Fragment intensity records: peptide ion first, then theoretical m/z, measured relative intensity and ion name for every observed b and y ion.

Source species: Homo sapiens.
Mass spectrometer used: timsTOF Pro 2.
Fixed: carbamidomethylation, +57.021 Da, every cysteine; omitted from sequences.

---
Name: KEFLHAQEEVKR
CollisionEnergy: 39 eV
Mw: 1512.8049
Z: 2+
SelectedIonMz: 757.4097
masses: [402.282, 655.356, 788.426, 854.452, 859.463, 996.522, 1109.606, 1339.700]
heights: [71, 83, 66, 100, 63, 87, 47, 76]
label: ["y3", "b5", "y6", "b7", "y7", "y8", "y9", "b11"]

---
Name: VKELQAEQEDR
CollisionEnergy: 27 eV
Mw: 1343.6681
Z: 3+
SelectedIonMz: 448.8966
masses: [357.213, 419.188, 547.247, 598.356, 676.290, 747.327, 1117.512]
heights: [100, 74, 74, 60, 80, 57, 70]
label: ["b3", "y3", "y4", "b5", "y5", "y6", "y9"]

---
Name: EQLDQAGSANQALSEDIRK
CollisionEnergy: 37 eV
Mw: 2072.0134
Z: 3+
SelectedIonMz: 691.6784
masses: [258.108, 371.193, 374.203, 416.298, 430.745, 486.219, 531.325, 587.315, 660.367, 666.349, 685.315, 694.860, 730.379, 747.400, 794.408, 829.369, 851.921, 860.484, 900.406, 908.463, 931.521, 972.493, 1014.449, 1059.579, 1142.507, 1173.622, 1213.544, 1244.659, 1331.691, 1388.713, 1459.750]
heights: [40, 41, 53, 67, 96, 6, 28, 55, 28, 95, 22, 57, 100, 46, 82, 38, 69, 22, 23, 52, 38, 34, 18, 23, 33, 27, 6, 24, 34, 16, 5]
label: ["b2", "b3", "y6 2+", "y3", "y7 2+", "b4", "y4", "y10 2+", "y5", "y12 2+", "b6", "y13 2+", "y14 2+", "y6", "y15 2+", "b8", "y16 2+", "y7", "b9", "y17 2+", "y8", "y18 2+", "b10", "y9", "b11", "y10", "b12", "y11", "y12", "y13", "y14"]

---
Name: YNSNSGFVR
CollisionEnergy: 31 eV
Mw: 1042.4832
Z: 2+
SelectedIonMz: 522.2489
masses: [365.146, 478.277, 565.309, 679.352, 766.384, 880.427]
heights: [43, 27, 42, 23, 33, 100]
label: ["b3", "y4", "y5", "y6", "y7", "y8"]

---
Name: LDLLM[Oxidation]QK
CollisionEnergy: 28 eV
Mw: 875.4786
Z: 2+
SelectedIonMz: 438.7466
masses: [229.118, 342.202, 422.207, 535.291, 602.322, 648.375, 730.380, 763.402]
heights: [59, 75, 40, 33, 46, 100, 41, 75]
label: ["b2", "b3", "y3", "y4", "b5", "y5", "b6", "y6"]

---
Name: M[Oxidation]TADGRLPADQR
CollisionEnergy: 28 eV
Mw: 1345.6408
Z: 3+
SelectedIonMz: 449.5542
masses: [249.090, 303.178, 320.127, 418.204, 456.754, 489.242, 514.268, 549.786, 586.294, 600.310, 699.378]
heights: [15, 100, 14, 18, 31, 32, 80, 43, 23, 31, 25]
label: ["b2", "y2", "b3", "y3", "y8 2+", "y4", "y9 2+", "y10 2+", "y5", "y11 2+", "y6"]

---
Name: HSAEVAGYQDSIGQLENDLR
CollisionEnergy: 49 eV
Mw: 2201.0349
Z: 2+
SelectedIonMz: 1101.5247
masses: [288.203, 403.230, 524.246, 595.283, 646.315, 759.400, 815.368, 943.427, 944.480, 1144.596, 1259.623, 1678.803]
heights: [71, 61, 70, 37, 100, 71, 61, 69, 30, 70, 54, 57]
label: ["y2", "y3", "b5", "b6", "y5", "y6", "b8", "b9", "y8", "y10", "y11", "y15"]

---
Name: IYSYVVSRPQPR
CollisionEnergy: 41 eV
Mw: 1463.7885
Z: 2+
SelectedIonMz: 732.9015
masses: [277.155, 364.187, 400.230, 497.283, 527.250, 626.318, 725.387, 740.416, 812.419, 839.485, 938.553, 968.520, 1101.616, 1188.648, 1193.631, 1351.712]
heights: [53, 100, 70, 48, 88, 57, 71, 47, 12, 14, 41, 96, 65, 88, 10, 70]
label: ["b2", "b3", "y3", "y4", "b4", "b5", "b6", "y6", "b7", "y7", "y8", "b8", "y9", "y10", "b10", "y11"]

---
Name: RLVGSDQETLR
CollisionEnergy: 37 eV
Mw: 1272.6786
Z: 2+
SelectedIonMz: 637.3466
masses: [389.251, 513.314, 628.341, 646.352, 756.400, 885.442, 905.432, 986.490, 1004.501, 1117.585]
heights: [40, 65, 100, 30, 40, 34, 65, 41, 52, 67]
label: ["y3", "b5", "b6", "y5", "b7", "b8", "y8", "b9", "y9", "y10"]